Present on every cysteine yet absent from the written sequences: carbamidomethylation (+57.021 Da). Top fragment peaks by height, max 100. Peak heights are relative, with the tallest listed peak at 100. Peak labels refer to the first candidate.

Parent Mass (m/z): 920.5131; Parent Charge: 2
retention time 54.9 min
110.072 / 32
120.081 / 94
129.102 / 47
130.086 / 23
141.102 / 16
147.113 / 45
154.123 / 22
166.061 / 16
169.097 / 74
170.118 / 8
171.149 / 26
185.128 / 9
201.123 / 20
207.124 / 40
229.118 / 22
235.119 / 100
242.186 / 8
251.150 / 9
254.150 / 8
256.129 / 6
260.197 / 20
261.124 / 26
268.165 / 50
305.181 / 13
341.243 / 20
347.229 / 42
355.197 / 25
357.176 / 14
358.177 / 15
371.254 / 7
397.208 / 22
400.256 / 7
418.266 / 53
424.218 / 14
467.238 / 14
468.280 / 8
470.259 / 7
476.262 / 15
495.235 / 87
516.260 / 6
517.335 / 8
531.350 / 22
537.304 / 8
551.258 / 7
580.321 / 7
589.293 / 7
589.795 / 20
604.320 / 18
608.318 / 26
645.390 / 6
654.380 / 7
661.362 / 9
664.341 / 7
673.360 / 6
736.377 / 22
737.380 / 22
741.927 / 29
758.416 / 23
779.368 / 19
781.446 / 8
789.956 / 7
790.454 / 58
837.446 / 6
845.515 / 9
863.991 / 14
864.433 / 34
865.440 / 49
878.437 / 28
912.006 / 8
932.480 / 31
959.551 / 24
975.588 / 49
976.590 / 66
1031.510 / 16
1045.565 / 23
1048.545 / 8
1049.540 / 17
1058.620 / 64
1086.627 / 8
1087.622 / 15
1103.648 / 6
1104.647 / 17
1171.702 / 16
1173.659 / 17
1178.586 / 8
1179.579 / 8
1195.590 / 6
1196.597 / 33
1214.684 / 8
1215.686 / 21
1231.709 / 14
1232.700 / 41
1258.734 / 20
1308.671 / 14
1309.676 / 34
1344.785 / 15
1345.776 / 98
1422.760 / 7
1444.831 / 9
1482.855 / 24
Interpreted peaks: 120.081: imm(F) | 418.266: y4 | 975.588: y9 | 865.440: b7 | 129.102: y1-H2O | 147.113: y1 | 347.229: y3 | 1309.676: b11 | 1196.597: b10 | 110.072: imm(H) | 130.086: y1-NH3 | 737.380: b6 | 531.350: y5 | 589.795: b10-H2O++ | 260.197: y2 | 604.320: PHLQQ internal | 1031.510: b9-H2O | 476.262: PHLQ internal | 1344.785: y12 | 1231.709: y11 | 1214.684: y11-NH3 | 1179.579: b10-H2O 13C | 781.446: y14-NH3++ | 1178.586: b10-H2O | 912.006: parent-NH3++ | 242.186: y2-H2O | 1086.627: y10-NH3 | 1422.760: b12 | 789.956: y14++ | 400.256: y4-H2O | 516.260: b9-H2O++ | 1103.648: y10
Best match: (carb)-AFPHLQQPSFLLASLK
Confidence: low, 60%
Neutral mass: 1839.012 Da

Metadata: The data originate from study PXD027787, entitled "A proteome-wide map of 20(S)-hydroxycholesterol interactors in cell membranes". The sample was prepared from Mus musculus. Recorded for this sample: strain: NIH3T3; material: cell lysate; extract: biotinylated 20(S)-hydroxycholesterol probe pulldown. Proteins were proteolysed with trypsin. Fragmentation: HCD.